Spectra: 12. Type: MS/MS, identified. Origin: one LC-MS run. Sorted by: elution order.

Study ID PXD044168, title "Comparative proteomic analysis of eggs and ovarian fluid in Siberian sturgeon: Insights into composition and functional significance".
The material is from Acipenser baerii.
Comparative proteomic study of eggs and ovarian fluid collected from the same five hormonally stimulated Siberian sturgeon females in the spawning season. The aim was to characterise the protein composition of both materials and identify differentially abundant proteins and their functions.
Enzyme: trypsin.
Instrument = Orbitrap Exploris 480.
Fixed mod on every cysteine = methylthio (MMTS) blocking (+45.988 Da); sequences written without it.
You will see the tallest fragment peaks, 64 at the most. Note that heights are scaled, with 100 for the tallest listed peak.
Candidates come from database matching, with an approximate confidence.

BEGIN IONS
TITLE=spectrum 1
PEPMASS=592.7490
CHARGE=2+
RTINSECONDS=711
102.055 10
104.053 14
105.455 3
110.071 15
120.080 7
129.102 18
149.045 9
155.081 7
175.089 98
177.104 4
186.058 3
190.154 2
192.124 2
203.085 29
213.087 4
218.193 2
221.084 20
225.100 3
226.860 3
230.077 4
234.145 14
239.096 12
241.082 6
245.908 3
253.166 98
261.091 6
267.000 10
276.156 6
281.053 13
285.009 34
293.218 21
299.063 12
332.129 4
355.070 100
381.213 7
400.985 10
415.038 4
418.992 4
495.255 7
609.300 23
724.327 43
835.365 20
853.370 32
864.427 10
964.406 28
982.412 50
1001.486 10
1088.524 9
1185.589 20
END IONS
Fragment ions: 102.055 Imm-E, 104.053 Imm-M, 120.080 Imm-F, 129.102 y1-18, 175.089 a2, 203.085 b2, 230.077 int. N(deam)N, 234.145 y2, 261.091 int. ME, 332.129 b3, 381.213 y3, 495.255 y4, 609.300 y5, 724.327 y6, 835.365 y7-18, 853.370 y7, 964.406 y8-18, 982.412 y8
Best hit: AMEEN(deam)NNFSK, 95%
Formula: C48H73N13O20S

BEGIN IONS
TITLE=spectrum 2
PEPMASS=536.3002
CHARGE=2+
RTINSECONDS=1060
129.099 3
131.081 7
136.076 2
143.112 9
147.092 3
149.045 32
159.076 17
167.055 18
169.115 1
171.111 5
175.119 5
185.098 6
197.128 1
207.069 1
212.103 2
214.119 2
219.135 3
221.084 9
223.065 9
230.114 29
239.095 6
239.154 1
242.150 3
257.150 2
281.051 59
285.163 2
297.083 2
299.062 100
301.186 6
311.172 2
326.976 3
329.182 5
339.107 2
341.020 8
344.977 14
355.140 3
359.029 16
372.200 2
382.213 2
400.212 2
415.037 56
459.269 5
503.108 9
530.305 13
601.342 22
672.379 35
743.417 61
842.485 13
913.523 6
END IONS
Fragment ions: 131.081 a2, 159.076 b2, 175.119 y1, 212.103 b3-18, 214.119 int. AAA, 230.114 b3, 242.150 int. AAV, 301.186 a4, 311.172 b4-18, 329.182 b4, 382.213 b5-18, 459.269 y4, 530.305 y5, 601.342 y6, 672.379 y7, 743.417 y8, 842.485 y9, 913.523 y10
Best hit: SAAVAAAAANVR, 99%
Formula: C44H78N16O15

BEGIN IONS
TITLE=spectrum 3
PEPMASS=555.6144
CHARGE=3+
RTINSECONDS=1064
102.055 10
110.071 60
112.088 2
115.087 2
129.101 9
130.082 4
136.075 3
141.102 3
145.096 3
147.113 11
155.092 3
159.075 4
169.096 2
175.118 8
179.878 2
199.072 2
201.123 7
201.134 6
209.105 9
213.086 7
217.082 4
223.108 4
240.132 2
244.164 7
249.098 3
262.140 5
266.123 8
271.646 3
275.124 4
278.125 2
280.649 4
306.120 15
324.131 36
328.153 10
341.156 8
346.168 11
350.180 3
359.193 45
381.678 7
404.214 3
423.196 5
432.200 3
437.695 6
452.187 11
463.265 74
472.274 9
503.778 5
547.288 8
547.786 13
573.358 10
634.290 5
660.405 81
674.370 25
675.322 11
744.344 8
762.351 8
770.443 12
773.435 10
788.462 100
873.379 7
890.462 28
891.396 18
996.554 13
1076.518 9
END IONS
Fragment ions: 102.055 Imm-E, 110.071 Imm-H, 129.101 y1-18, 147.113 y1, 209.105 b2, 262.140 y2, 271.646 b5-18^2+, 280.649 b5^2+, 328.153 b3-18, 346.168 b3, 359.193 y3, 381.678 b7^2+, 472.274 y4, 674.370 y6, 675.322 b6, 744.344 b7-18, 762.351 b7, 773.435 y7, 873.379 b8-18, 891.396 b8
Best hit: HAHLTDSEVTTLPDK as its M+1 isotope, 99%
Formula: C71H114N20O26

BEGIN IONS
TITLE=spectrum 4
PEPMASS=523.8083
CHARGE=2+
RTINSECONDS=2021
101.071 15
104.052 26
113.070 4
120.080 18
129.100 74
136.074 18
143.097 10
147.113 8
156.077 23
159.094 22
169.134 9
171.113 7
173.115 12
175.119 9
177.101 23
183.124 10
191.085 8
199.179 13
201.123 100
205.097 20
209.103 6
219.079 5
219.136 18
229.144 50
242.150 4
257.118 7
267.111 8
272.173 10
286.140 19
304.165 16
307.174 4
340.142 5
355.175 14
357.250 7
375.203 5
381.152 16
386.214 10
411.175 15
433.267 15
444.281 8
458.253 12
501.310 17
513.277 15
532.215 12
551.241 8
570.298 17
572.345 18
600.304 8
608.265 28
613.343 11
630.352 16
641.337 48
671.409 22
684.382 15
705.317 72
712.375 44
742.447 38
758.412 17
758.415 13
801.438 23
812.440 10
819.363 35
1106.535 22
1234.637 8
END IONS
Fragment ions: 120.080 Imm-F, 147.113 y1, 177.101 a2, 205.097 b2, 242.150 y5-18^2+, 304.165 b3, 375.203 b4, 572.345 y6, 671.409 y7, 742.447 y8
Best hit: GFVAVAPVGTK as its M+1 isotope, 90%
Formula: C49H80N12O13

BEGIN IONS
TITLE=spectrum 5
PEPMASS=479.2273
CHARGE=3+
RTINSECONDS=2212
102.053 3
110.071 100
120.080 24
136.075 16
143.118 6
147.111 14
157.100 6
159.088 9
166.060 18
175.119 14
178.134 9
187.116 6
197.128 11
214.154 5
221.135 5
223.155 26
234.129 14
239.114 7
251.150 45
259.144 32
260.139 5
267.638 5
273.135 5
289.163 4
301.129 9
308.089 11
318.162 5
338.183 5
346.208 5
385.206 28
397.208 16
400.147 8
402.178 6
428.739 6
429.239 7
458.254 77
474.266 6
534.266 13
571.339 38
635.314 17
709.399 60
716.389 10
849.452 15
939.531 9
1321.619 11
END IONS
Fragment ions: 110.071 Imm-H, 136.075 Imm-Y, 147.111 y1, 223.155 a2, 251.150 b2, 267.638 y4^2+, 318.162 y5^2+, 397.208 y3, 400.147 b3, 402.178 int. THY, 534.266 y4, 635.314 y5, 849.452 y7
Best hit: LHCWTLTHYSK as its M+1 isotope, 99%
Formula: C65H95N17O16S2

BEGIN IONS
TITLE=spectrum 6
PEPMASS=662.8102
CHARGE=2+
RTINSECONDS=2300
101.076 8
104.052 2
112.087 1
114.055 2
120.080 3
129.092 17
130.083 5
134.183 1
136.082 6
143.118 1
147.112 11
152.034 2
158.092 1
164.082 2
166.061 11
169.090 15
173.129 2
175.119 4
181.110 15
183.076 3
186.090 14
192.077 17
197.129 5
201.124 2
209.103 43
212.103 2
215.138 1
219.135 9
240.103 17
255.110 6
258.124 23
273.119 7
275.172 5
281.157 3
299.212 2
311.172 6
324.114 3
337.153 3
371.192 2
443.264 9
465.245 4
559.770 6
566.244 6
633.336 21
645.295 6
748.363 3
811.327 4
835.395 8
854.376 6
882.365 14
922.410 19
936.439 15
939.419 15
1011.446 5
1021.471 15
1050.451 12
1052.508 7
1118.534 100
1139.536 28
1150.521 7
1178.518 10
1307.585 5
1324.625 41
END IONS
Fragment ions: 104.052 Imm-M, 147.112 y1, 158.092 a2, 186.090 b2, 255.110 b3-18, 273.119 b3, 275.172 y2, 443.264 y4, 882.365 b8, 922.410 y8-17, 939.419 y8, 1050.451 b10, 1052.508 y9, 1139.536 y10, 1150.521 a11, 1178.518 b11, 1324.625 prec
Best hit: GQSIDDLMPAQK with a sodium ion in place of a proton (+21.982 Da) (unlocalised), 90%

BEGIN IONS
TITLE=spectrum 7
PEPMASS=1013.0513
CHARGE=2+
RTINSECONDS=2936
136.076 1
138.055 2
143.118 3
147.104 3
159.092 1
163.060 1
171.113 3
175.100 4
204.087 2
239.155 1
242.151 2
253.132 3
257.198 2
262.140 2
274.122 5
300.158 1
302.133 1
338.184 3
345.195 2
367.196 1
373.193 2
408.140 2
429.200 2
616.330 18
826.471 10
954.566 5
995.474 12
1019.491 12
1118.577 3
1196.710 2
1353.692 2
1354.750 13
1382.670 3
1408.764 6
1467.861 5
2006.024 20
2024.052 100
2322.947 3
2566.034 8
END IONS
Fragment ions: 143.118 a2, 171.113 b2, 262.140 y2, 300.158 b3, 429.200 b4, 616.330 y6, 826.471 y8, 954.566 y9, 1196.710 y11, 1354.750 y13, 1408.764 b13, 1467.861 y14
Best hit: GIEEQLGTEIKPIPGSIDK as its M+1 isotope, 99%
Formula: C89H150N22O31

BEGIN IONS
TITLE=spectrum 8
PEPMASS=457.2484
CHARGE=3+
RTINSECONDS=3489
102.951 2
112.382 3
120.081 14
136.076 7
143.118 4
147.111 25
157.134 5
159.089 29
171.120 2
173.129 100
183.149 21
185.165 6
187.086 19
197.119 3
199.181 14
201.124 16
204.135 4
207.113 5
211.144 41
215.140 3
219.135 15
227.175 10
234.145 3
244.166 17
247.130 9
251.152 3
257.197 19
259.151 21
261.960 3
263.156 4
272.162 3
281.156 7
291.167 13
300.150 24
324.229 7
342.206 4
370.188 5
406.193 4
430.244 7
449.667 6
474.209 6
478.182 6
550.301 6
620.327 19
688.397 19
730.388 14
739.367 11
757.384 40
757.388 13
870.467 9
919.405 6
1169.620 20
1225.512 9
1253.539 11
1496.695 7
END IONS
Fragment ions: 147.111 y1, 173.129 a2, 201.124 b2, 204.135 y2, 291.167 y3, 370.188 y7-18^2+, 406.193 y4, 620.327 y6, 739.367 y7-18, 757.384 y7, 870.467 y8, 1169.620 y11
Best hit: SLGELIHTLN(deam)SGK, 99%
Formula: C59H100N16O21

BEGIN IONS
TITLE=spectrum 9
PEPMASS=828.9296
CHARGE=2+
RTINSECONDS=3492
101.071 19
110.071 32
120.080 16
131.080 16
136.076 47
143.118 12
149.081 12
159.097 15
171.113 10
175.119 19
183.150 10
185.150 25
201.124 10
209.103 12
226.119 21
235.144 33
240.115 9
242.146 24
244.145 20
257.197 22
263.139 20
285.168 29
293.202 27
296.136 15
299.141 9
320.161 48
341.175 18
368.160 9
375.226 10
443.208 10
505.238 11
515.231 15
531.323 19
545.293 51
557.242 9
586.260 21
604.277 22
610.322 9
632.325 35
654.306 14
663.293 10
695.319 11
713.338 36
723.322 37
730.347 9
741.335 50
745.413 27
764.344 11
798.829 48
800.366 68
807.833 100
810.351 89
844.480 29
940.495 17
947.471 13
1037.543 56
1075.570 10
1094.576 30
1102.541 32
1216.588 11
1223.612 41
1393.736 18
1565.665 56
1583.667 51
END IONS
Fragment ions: 136.076 Imm-Y, 235.144 a2, 263.139 b2, 320.161 b3, 545.293 y5, 632.325 y6, 745.413 y7, 844.480 y8, 1094.576 y10, 1223.612 y11, 1393.736 y13
Best hit: VYGIESYVLSPAETK as its M+1 isotope, 99%
Formula: C76H118N16O25

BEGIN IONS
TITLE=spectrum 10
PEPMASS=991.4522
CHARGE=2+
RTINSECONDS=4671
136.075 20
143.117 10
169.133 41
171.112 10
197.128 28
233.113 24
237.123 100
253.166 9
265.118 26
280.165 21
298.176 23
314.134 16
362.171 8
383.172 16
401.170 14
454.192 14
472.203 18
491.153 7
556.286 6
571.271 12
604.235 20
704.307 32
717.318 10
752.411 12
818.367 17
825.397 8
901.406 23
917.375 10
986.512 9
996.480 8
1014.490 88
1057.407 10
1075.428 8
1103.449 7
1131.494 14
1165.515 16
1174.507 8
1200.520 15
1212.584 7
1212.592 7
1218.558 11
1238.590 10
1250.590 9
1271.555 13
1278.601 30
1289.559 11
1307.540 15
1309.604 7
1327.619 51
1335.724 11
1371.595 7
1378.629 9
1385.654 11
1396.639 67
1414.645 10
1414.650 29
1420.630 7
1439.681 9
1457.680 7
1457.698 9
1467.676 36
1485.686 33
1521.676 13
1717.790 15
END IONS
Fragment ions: 136.075 Imm-Y, 233.113 y2, 237.123 a2, 265.118 b2, 280.165 int. PVT-18, 298.176 int. PVT, 314.134 int. PTD, 362.171 b3, 472.203 int. PTDSA, 491.153 int. GFHC, 571.271 int. PTDSAV, 704.307 y7, 1103.449 y10, 1165.515 b10, 1278.601 b11, 1307.540 y12, 1420.630 y13, 1521.676 y14, 1717.790 y16
Best hit: TYPVTIGFHCLPTDSAVD, 99%
Formula: C88H132N20O28S2

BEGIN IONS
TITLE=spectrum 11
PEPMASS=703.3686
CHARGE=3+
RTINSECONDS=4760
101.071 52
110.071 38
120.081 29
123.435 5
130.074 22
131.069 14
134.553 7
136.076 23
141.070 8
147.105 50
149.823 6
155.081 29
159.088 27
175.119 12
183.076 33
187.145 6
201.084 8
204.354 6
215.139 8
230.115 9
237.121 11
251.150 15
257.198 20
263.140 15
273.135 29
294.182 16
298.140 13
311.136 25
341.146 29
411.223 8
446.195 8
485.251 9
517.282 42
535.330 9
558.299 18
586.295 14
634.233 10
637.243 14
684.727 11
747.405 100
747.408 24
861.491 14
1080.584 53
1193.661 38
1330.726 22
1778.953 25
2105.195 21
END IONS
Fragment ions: 101.071 Imm-Q, 110.071 Imm-H, 120.081 Imm-F, 136.076 Imm-Y, 183.076 b2-18, 201.084 b2, 230.115 int. QT, 251.150 int. LH, 294.182 y2, 311.136 b3-18, 341.146 int. PDQ, 485.251 int. SFLH, 535.330 y4, 747.405 y6, 1080.584 y9, 1193.661 y10, 1330.726 y11, 1778.953 y15
Best hit: EAQTSFLHLGYLPDQLFK as its M+1 isotope, 90%
Formula: C99H147N23O28

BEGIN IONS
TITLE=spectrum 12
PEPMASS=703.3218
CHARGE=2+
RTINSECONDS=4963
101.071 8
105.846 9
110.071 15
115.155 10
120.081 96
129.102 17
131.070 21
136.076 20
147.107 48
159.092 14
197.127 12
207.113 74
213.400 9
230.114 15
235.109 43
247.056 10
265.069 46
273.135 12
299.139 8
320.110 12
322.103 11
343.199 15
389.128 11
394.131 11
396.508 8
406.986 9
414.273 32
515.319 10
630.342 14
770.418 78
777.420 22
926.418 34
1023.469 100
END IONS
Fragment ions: 120.081 Imm-F, 129.102 y1-18, 207.113 a2, 235.109 b2, 414.273 y4, 515.319 y5, 630.342 y6, 777.420 y7, 926.418 y8, 1023.469 y9
Best hit: SFFPCFDTPAVK as its M+1 isotope, 99%
Formula: C66H93N13O17S2